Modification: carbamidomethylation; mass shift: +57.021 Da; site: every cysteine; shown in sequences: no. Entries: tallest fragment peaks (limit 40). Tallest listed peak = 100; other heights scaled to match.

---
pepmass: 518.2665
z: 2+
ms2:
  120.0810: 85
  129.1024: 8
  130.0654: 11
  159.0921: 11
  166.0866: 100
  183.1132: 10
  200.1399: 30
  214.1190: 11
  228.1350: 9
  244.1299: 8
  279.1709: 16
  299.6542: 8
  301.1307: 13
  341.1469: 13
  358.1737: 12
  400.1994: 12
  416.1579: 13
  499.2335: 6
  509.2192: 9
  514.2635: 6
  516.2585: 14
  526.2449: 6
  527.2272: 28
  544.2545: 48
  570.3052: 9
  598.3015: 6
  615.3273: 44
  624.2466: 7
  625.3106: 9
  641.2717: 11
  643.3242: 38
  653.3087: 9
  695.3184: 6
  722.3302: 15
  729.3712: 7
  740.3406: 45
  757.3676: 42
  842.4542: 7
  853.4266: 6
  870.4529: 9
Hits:
* KDNWVNIF - secure
Molecular formula: C49H70N12O13
Theoretical neutral mass: 1034.5185 Da
Share of listed intensity explained: 84%
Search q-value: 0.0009
Annotation: [(166.0866, "y1"), (120.0810, "imm(F)"), (544.2545, "b4"), (740.3406, "b6-NH3"), (615.3273, "a5"), (757.3676, "b6"), (643.3242, "b5"), (200.1399, "internal NI-CO"), (527.2272, "b4-NH3"), (279.1709, "y2"), (516.2585, "a4"), (416.1579, "internal DNW"), (341.1469, "b3-NH3"), (301.1307, "internal NW"), (358.1737, "b3"), (400.1994, "internal NWV"), (159.0921, "imm(W)"), (214.1190, "internal VN"), (228.1350, "internal NI"), (625.3106, "b5-H2O"), (870.4529, "b7"), (244.1299, "b2"), (729.3712, "a6"), (842.4542, "a7"), (853.4266, "b7-NH3"), (526.2449, "b4-H2O")]

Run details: Sample species: Caenorhabditis elegans. Conditions of this sample: strain: syp-4::ha(ie29); gfp::cosa-1(meIs8); genotype: HA-tagged SYP-4, GFP-tagged COSA-1; material: meiotic nuclei from germline; time: young adult (48 hours after L1); medium: peptone-enriched nematode growth medium with E. coli OP50; treatment: bait: anti-HA antibody (SYP-4::HA); extract: anti-HA immunoprecipitation, in-gel digestion. Enzyme used for proteolysis: chymotrypsin.